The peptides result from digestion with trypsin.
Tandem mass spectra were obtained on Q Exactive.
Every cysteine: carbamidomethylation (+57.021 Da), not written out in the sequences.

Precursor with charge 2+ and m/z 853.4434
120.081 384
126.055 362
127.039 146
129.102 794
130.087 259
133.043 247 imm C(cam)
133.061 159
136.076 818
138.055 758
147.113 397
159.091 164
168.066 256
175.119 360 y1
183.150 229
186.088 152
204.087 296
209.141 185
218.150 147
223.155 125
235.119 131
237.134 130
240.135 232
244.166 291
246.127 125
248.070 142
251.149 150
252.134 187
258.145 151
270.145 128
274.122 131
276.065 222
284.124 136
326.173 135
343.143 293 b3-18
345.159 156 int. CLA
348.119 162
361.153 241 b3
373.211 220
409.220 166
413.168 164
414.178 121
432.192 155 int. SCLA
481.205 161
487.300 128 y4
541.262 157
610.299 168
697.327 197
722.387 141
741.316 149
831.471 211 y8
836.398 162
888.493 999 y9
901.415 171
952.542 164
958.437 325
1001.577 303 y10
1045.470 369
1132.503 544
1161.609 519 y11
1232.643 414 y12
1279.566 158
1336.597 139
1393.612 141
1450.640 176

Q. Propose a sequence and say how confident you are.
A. ISCLACIGGTSVVVNR (prob. 0.99)
Likely also present: GSLGGGFSSGGFSGGSFSR, 2+, precursor 854.39. Ions: 258.145 (b3) | 409.220 (y3) | 610.299 (y6) | 697.327 (y7) | 901.415 (y9) | 958.437 (y10) | 1045.470 (y11) | 1132.503 (y12) | 1279.566 (y13) | 1336.597 (y14) | 1393.612 (y15) | 1450.640 (y16)